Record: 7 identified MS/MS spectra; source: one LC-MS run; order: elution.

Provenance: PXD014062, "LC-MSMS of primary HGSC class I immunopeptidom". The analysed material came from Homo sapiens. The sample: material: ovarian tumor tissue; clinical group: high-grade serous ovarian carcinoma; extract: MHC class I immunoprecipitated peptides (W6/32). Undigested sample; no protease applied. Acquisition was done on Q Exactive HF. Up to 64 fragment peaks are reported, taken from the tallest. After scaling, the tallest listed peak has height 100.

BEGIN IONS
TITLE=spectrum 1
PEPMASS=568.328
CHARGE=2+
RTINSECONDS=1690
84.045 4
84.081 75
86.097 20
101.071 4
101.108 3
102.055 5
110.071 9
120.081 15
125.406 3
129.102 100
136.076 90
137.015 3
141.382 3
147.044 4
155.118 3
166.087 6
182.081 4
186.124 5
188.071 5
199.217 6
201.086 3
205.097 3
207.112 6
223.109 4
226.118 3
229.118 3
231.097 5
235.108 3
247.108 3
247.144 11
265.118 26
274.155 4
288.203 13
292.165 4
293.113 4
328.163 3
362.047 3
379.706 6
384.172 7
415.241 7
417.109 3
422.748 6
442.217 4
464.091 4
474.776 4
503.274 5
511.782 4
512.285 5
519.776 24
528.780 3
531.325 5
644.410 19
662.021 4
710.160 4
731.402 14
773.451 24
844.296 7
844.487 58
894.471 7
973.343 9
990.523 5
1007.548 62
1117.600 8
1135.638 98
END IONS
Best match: KYAELKDRL (99%)
Theoretical neutral mass: 1134.6397 Da
Matched intensity: 45%
Precursor neutral mass: 1134.641 Da
Interpreted peaks:
84.05: immonium E-H2O
84.08: immonium K-NH3
86.10: immonium L/I
101.11: a1
102.06: immonium E
136.08: immonium Y
274.16: b2-H2O
288.20: y2
292.17: b2
422.75: y7^2
531.33: y4
644.41: y5
773.45: y6
844.49: y7
990.52: y8-NH3
1007.55: y8

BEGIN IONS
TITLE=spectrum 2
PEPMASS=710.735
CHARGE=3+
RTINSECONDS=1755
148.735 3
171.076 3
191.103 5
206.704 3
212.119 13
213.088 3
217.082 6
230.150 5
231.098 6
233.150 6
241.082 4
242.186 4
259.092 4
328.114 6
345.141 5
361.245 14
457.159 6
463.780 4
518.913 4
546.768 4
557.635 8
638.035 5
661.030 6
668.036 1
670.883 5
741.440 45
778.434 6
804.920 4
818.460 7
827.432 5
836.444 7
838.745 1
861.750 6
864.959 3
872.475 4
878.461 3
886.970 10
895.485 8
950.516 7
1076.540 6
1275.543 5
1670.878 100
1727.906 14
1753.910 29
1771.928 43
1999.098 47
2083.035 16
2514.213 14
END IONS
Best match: TRRIVDGKVVSETNDTKVL (90%)
Theoretical neutral mass: 2129.1804 Da
Matched intensity: 60%
Precursor neutral mass: 2129.183 Da
Interpreted peaks:
213.09: ET-H2O internal
217.08: SE internal
230.15: TK internal
231.10: ET internal
345.14: ETN internal
463.78: b8^2
670.88: b12^2
741.44: b6
778.43: b14^2
827.43: b15-NH3^2
950.52: b17^2
1670.88: b15
1753.91: b16-H2O
1771.93: b16
1999.10: b18

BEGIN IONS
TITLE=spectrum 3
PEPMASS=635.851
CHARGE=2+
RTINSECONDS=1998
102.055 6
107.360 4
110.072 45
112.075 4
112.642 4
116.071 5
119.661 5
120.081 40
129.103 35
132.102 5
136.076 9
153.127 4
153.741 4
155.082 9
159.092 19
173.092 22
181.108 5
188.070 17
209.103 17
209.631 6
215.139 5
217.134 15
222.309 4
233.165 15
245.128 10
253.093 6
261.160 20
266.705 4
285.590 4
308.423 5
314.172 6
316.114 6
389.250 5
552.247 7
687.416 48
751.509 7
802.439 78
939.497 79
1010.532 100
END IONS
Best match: FLAHDQAVRTL (99%)
Theoretical neutral mass: 1269.6830 Da
Matched intensity: 68%
Precursor neutral mass: 1269.687 Da
Interpreted peaks:
110.07: immonium H
120.08: immonium F
132.10: y1
181.11: AH-CO internal
209.10: AH internal
215.14: y2-H2O
233.17: a2
253.09: HD internal
261.16: b2
389.25: y3
687.42: y6
802.44: y7
939.50: y8
1010.53: y9

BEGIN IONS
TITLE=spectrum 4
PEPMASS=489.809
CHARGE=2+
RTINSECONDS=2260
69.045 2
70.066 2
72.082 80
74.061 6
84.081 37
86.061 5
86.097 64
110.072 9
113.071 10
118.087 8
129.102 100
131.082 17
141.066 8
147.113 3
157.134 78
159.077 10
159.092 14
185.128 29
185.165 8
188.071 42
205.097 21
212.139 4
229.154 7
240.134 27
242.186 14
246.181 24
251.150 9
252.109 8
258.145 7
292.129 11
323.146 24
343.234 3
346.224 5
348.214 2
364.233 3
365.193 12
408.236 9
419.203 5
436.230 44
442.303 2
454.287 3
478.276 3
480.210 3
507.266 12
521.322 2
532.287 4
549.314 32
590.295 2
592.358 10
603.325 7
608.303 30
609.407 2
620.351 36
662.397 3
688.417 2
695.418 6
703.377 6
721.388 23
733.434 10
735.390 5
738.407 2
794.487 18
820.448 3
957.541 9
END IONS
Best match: ALANHLIKV (95%)
Theoretical neutral mass: 977.6022 Da
Matched intensity: 52%
Precursor neutral mass: 977.603 Da
Interpreted peaks:
72.08: immonium V
84.08: immonium K-NH3
86.10: immonium L/I
110.07: immonium H
118.09: y1
157.13: a2
185.13: b2
229.15: y2-NH3
246.18: y2
323.15: ANH internal
364.23: HLI internal
365.19: NHL internal
436.23: LANH internal
454.29: y8^2
478.28: NHLI internal
507.27: b5
592.36: a6
603.33: b6-NH3
609.41: y5
620.35: b6
733.43: b7
794.49: y7
Likely co-fragmented peptide: GTVLKTSSW, charge 2, m/z 489.77; its peaks: b2 159.08, y1 205.10, b3 258.15, y2 292.13, y4 480.21, y5 608.30, y6 721.39

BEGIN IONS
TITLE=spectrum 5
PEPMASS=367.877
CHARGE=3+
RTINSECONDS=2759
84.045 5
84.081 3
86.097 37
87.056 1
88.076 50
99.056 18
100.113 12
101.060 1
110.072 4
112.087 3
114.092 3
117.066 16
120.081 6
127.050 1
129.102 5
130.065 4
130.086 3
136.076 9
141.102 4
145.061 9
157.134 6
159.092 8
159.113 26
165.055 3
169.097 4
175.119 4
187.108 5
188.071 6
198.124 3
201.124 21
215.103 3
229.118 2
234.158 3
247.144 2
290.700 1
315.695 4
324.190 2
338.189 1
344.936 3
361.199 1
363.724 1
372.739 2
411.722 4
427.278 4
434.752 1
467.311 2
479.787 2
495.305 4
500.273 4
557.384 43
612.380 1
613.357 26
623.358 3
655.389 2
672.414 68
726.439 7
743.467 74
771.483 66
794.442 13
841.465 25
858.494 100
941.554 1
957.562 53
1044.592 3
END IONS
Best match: GSVDILRRW (99%)
Theoretical neutral mass: 1100.6091 Da
Matched intensity: 53%
Precursor neutral mass: 1100.609 Da
Interpreted peaks:
86.10: immonium L/I
112.09: immonium R-NH3
117.07: a2
127.05: b2-H2O
145.06: b2
159.09: immonium W
159.11: SV-CO internal
169.10: SV-H2O internal
187.11: SV internal
201.12: DI-CO internal
215.10: VD internal
229.12: DI internal
315.70: y4^2
361.20: y2
363.72: y5-NH3^2
500.27: y3-NH3
613.36: y4-NH3
726.44: y5-NH3
743.47: y5
841.47: y6-NH3
858.49: y6
957.56: y7
1044.59: y8

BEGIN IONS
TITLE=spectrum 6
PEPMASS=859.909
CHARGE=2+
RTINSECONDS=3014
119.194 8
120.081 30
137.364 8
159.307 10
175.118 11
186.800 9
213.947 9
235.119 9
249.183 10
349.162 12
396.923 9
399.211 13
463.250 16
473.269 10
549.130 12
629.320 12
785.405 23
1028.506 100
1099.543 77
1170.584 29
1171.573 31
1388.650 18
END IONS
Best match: AQDSFAAGWGVMVSHR (90%)
Theoretical neutral mass: 1717.7995 Da
Matched intensity: 63%
Precursor neutral mass: 1717.803 Da
Interpreted peaks:
120.08: immonium F
175.12: y1
399.21: y3
629.32: y5
785.41: y7
1028.51: y9
1099.54: y10
1170.58: y11

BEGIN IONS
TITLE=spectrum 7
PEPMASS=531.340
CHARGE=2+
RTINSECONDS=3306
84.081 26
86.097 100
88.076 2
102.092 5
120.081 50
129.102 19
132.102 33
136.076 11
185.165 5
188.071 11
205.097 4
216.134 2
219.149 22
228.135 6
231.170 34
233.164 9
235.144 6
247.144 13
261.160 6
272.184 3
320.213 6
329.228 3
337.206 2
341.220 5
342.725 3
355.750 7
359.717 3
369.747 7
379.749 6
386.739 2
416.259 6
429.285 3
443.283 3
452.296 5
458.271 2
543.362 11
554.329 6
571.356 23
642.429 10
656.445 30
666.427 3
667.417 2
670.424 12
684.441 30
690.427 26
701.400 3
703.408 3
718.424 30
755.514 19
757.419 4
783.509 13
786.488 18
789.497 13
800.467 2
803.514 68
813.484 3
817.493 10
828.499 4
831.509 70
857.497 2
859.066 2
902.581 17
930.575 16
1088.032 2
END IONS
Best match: KSKNILFVI (99%)
Theoretical neutral mass: 1060.6645 Da
Matched intensity: 67%
Precursor neutral mass: 1060.665 Da
Interpreted peaks:
84.08: immonium K-NH3
86.10: immonium L/I
120.08: immonium F
132.10: y1
216.13: b2
219.15: FV-CO internal
228.14: NI internal
231.17: y2
233.16: LF-CO internal
247.14: FV internal
261.16: LF internal
341.22: NIL internal
342.73: b6^2
416.26: b7^2
458.27: b4
543.36: a5
554.33: b5-NH3
571.36: b5
656.45: a6
666.43: b6-H2O
667.42: b6-NH3
684.44: b6
803.51: a7
831.51: b7
902.58: a8
930.58: b8